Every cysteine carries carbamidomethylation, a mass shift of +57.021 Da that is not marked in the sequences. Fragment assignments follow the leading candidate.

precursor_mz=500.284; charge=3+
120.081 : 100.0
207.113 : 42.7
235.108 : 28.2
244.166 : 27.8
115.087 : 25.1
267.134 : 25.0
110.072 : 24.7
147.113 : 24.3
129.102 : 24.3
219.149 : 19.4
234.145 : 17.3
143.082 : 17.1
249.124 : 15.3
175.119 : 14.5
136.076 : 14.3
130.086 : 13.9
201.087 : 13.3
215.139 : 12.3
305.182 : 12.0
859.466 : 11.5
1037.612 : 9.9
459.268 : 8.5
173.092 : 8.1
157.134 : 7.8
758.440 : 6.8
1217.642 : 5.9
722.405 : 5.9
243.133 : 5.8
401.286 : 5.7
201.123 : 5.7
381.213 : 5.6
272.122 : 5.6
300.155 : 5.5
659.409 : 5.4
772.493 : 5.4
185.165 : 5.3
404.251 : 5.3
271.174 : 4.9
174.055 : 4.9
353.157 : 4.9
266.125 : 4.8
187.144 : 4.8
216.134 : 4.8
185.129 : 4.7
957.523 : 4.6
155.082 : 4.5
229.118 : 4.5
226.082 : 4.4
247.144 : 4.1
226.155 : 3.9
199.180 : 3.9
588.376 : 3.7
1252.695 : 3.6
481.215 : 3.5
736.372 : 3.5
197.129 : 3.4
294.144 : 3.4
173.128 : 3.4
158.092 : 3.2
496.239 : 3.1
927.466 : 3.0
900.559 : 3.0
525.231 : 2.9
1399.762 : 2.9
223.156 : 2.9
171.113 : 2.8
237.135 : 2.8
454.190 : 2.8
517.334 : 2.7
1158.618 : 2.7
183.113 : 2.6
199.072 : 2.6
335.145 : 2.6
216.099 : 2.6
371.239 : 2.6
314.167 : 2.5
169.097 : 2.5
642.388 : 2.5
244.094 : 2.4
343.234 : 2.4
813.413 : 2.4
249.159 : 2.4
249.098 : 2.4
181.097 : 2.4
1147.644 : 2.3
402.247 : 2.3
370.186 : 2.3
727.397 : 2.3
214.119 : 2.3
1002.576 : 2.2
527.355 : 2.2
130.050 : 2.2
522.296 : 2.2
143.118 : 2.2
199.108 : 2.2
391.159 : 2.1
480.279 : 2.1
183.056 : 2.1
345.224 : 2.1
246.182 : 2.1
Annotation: 120.081 -> F immonium | 110.072 -> H immonium | 147.113 -> y(1) | 129.102 -> y(1)-H2O | 219.149 -> a(2) | 234.145 -> y(2) | 130.086 -> y(1)-NH3 | 305.182 -> y(3) | 1037.612 -> y(10) | 659.409 -> y(7) | 772.493 -> y(8) | 404.251 -> y(4) | 353.157 -> int. SQH | 216.134 -> y(2)-H2O | 247.144 -> b(2) | 588.376 -> y(6) | 1252.695 -> y(12) | 481.215 -> int. SQHQ | 900.559 -> y(9) | 1399.762 -> y(13) | 517.334 -> y(5) | 335.145 -> int. SQH-H2O | 642.388 -> y(7)-NH3
Potential peptides: {"VFSQHQLAALVASK": "almost certain, 99%"}
Modifications: none | Molecular formula: C68H111N19O19 | Matched intensity: 38% | Bond coverage: 12 of 13 | Protein: 26S proteasome non-ATPase regulatory subunit 1 (LOC118267453, A0A2H1W0Q6) | Residues: 54-67 | Organism: Spodoptera frugiperda | Neutral mass: 1497.830 Da

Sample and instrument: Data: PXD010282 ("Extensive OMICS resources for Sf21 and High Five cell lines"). The study's record names Spodoptera frugiperda and Trichoplusia ni. Sample conditions: strain: Sf21; material: cells; extract: tryptic peptides, high pH reversed-phase prefractionated; method: MaxQuant Andromeda peak list, HCD FTMS. Proteins were subjected to digestion with trypsin. Processing: isotope clusters collapsed and converted to charge 1; other peaks left as measured.